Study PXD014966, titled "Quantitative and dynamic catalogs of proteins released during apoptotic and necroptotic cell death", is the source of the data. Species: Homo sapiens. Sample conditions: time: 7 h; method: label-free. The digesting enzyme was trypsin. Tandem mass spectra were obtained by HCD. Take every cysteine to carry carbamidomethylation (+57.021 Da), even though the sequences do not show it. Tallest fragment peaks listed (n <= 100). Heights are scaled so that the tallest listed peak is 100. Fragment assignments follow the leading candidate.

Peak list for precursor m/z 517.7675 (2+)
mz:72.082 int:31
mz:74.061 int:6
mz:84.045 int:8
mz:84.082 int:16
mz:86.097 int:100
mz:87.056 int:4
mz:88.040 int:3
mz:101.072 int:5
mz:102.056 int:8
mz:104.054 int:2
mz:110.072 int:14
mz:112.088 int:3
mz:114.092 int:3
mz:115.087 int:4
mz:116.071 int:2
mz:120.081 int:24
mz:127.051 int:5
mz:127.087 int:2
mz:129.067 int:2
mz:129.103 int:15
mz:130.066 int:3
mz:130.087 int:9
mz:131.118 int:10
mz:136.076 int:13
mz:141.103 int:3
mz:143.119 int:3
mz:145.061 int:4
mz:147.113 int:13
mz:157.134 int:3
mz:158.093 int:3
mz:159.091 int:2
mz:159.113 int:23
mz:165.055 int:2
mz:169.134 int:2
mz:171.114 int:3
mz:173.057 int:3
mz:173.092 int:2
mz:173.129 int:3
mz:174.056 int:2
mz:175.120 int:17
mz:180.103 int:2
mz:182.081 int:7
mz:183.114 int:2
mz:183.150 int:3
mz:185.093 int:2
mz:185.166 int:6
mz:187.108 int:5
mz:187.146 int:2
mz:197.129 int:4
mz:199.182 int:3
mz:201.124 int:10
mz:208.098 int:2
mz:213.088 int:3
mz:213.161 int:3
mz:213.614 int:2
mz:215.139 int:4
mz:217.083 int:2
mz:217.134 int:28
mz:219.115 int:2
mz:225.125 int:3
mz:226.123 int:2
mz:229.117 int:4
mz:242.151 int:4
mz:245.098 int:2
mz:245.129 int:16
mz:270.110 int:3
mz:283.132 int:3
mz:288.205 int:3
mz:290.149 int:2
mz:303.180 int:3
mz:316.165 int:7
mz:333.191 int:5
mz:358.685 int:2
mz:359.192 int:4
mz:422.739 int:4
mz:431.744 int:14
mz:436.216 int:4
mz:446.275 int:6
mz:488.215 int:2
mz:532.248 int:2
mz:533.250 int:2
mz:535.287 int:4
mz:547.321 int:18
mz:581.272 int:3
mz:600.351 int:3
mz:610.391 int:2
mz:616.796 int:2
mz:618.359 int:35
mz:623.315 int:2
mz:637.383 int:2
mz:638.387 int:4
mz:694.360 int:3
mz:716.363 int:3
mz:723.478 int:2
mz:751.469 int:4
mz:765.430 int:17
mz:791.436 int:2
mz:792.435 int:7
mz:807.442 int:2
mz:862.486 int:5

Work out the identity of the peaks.
y1+ at 175.120, y3+ at 333.191, y4+ at 446.275, y5+ at 547.321, y6+ at 618.359, y7+ at 765.430, y8+ at 862.486, y8++ at 431.744, b2+ at 173.057, b3+ at 270.110, b5+ at 488.215, y1-NH3+ at 158.093, y3-NH3+ at 316.165, y6-H2O+ at 600.351, y8-H2O++ at 422.739, a2+ at 145.061, imm. T at 74.061, imm. L/I at 86.097, imm. D at 88.040, imm. R-NH3 at 112.088, imm. F at 120.081

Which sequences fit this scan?
GDPFATLSAR
Probability correct: 0.99
Lower-ranked matches: none close

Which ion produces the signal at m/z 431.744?
m/z 431.744 is labelled y8++, which refers to the last 8 residues (PFATLSAR), charge 2+.

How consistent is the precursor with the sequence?
The theoretical m/z is 517.7669, which gives an error of +1.1 ppm.